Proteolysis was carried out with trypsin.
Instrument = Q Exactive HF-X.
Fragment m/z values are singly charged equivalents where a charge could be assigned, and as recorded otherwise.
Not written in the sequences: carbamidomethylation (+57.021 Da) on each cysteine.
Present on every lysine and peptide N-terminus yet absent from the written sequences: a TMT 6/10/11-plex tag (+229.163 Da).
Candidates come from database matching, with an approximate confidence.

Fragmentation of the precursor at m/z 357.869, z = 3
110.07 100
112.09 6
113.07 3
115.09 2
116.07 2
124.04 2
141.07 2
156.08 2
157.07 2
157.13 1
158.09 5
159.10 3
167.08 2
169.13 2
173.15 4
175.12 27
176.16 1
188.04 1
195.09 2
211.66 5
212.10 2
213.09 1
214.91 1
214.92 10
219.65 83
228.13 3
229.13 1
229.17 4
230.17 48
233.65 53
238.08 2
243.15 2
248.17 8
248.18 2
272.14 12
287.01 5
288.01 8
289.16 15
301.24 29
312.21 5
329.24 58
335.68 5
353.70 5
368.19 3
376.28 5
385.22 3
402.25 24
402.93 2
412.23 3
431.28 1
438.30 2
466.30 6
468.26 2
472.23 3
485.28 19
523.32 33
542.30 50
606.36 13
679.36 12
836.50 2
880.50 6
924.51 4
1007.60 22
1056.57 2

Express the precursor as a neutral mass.
1070.585 Da, obtained as 3 × (m/z − 1.00728).

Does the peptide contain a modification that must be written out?
Yes. The peptide carries the following: oxidation on M4.

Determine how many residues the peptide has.
Its length is 7 residues.

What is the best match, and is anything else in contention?
VHGM[Oxidation]LNR (99%)

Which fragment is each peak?
- immonium H, 110.07
- immonium R-NH3, 112.09
- y1-NH3, 158.09
- y1, 175.12
- HG internal, 195.09
- LN internal, 228.13
- whole tag, 230.17
- b2++, 233.65
- y2-NH3, 272.14
- y2, 289.16
- a1, 301.24
- b1, 329.24
- b4++, 335.68
- y3-NH3, 385.22
- y3, 402.25
- a2, 438.30
- b2, 466.30
- y4-CH4SO, 485.28
- b3, 523.32
- y5-CH4SO, 542.30
- b4-CH4SO, 606.36
- y6-CH4SO, 679.36

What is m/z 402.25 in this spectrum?
Assignment for m/z 402.25: y3, i.e. the last 3 residues (LNR), charge 1+.

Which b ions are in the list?
b1, b2, b3 and b4.